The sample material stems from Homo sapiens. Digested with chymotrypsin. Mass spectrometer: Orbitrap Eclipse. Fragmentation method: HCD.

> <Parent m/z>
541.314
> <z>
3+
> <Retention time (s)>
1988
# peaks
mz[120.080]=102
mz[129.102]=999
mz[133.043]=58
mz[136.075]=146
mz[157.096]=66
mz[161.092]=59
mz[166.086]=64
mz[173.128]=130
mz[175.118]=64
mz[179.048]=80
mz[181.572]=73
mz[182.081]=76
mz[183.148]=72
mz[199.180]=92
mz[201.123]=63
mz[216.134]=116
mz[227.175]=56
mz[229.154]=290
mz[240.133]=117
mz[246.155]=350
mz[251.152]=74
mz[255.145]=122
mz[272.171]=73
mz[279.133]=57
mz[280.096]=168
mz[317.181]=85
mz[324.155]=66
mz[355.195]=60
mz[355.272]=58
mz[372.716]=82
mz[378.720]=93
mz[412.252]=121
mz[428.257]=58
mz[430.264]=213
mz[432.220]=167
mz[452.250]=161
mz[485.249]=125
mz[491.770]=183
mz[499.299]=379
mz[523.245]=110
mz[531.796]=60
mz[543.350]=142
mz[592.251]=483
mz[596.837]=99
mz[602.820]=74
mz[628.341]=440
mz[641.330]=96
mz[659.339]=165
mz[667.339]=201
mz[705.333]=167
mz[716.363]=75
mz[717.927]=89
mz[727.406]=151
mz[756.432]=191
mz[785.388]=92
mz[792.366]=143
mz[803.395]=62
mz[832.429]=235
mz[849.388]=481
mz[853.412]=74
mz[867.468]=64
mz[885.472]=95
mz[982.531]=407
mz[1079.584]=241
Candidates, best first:
1) TSKILPPEKEGGLPR - near certain, 99%
Modified residues: none
Elemental formula: C72H124N20O22
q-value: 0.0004
Observed mass: 1620.920 Da
Residues whose order the peaks leave open: T1-K3, G11-L13
Ions assigned:
| m/z | ion |
|---|---|
| 161.092 | a2 |
| 175.118 | y1 |
| 255.145 | y2-NH3 |
| 272.171 | y2 |
| 317.181 | b3 |
| 324.155 | internal PPE |
| 355.195 | internal PEK |
| 355.272 | internal KIL |
| 378.720 | y7²⁺ |
| 412.252 | b4-H2O |
| 430.264 | b4 |
| 452.250 | internal PPEK |
| 491.770 | y9²⁺ |
| 499.299 | y5 |
| 543.350 | b5 |
| 596.837 | y11²⁺ |
| 628.341 | y6 |
| 756.432 | y7 |
| 867.468 | y8-H2O |
| 885.472 | y8 |
| 982.531 | y9 |
| 1079.584 | y10 |